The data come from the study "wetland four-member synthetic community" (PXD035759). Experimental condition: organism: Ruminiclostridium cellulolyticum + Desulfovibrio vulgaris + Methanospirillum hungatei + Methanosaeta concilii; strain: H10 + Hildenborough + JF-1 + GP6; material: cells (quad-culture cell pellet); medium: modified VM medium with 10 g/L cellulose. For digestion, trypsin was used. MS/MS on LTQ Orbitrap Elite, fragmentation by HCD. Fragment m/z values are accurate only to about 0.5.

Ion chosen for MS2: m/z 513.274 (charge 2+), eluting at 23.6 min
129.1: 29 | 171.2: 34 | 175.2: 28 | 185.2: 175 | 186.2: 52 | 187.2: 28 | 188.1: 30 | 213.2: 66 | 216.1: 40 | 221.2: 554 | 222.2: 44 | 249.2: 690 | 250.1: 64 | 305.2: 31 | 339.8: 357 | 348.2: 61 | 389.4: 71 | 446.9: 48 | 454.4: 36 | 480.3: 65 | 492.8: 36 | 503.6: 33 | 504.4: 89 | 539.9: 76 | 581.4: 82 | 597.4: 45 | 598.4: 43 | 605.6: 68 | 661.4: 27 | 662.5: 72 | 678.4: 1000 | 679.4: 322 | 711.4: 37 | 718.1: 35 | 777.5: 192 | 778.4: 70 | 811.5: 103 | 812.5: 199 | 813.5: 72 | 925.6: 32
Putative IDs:
  TFVPTAAYR (prob. 0.99)
PTMs: none
Molecular formula: C48H72N12O13
Theoretical neutral mass: 1024.5342 Da
Intensity explained: 70%
Cleavages seen: 5 of 8
Source protein: Cadherin-like beta-sandwich-like domain-containing protein (Ccel_2490, B8I653)
Residues: 108-116
Observed mass: 1024.533 Da
Explained peaks:
y1	175.2
a2	221.2
b2	249.2
y6++	339.8
b3	348.2
y7++	389.4
y4	480.3
prec-H2O++	504.4
y5	581.4
y6-NH3	661.4
y6	678.4
y6 iso1	679.4
y7	777.5
y7 iso1	778.4